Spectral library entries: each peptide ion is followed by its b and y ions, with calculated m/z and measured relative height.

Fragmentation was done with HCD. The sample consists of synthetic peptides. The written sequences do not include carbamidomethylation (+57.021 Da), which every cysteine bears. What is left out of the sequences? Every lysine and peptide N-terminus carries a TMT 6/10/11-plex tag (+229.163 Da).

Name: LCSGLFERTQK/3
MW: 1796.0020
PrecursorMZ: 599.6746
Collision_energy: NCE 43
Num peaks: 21
303.1946 2 y3 2+
343.2543 50 b1
376.2757 75 y1
381.2452 19 y4 2+
445.7665 4 y5 2+
503.2849 31 b2
504.3343 30 y2
519.3007 3 y6 2+
575.8427 4 y7 2+
590.3170 19 b3
596.8209 5 b8 2+
604.3535 11 y8 2+
605.3820 52 y3
647.3384 100 b4
647.8694 10 y9 2+
727.8848 21 y10 2+
760.4225 58 b5
890.5257 2 y5
907.4909 15 b6
1036.5334 9 b7
1454.7623 3 y10

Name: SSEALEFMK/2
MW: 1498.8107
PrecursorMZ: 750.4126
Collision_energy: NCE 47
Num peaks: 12
317.2022 32 b1
376.2757 25 y1
404.2343 28 b2
507.3162 14 y2
533.2769 100 b3
604.3140 76 b4
654.3846 11 y3
717.3980 28 b5
783.4272 5 y4
846.4406 24 b6
967.5484 2 y6
993.5090 3 b7

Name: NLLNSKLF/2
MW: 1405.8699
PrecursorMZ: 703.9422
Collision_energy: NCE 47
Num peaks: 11
279.1703 1 y2
344.2131 100 b1
457.2972 55 b2
564.8607 3 b6 2+
570.3813 23 b3
636.4282 5 y3
684.4242 16 b4
723.4603 7 y4
771.4562 9 b5
837.5032 6 y5
950.5872 2 y6

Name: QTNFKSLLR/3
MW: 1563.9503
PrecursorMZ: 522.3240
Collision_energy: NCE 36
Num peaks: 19
120.0811 15 imm F
175.1190 98 y1
288.2030 6 y2
358.2288 23 b1
401.2871 5 y3
423.2921 2 y5 2+
459.2765 12 b2
488.3191 13 y4
496.8264 5 y6 2+
539.3265 43 b5 2+
553.8478 11 y7 2+
573.3194 28 b3
582.8425 100 b6 2+
604.3716 36 y8 2+
639.3845 89 b7 2+
695.9266 70 b8 2+
720.3878 13 b4
1106.6884 4 y7
1207.7361 13 y8

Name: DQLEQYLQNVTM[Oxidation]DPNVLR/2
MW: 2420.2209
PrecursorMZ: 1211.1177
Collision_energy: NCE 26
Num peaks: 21
175.1190 7 y1
288.2030 3 y2
345.1971 10 b1
473.2557 3 b2
586.3398 6 b3
598.3671 100 y5
713.3940 6 y6
715.3824 10 b4
843.4410 7 b5
860.4294 1 y7
961.4772 6 y8
1006.5043 6 b6
1060.5455 1 y9
1119.5884 6 b7
1174.5885 4 y10
1247.6470 4 b8
1302.6471 3 y11
1361.6898 1 b9
1415.7311 1 y12
1460.7583 3 b10
1823.8683 6 b13

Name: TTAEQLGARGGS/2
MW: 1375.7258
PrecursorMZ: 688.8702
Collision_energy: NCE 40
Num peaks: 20
106.0499 8 y1
163.0713 5 y2
331.2179 47 b1
376.1939 11 y4
432.2656 34 b2
447.2310 5 y5
503.3027 45 b3
504.2525 21 y6
579.3275 29 b9 2+
617.3365 18 y7
632.3453 84 b4
636.3489 13 b11 2+
745.3951 42 y8
760.4039 100 b5
873.4879 29 b6
874.4377 18 y9
930.5094 29 b7
945.4749 21 y10
1001.5465 16 b8
1046.5225 42 y11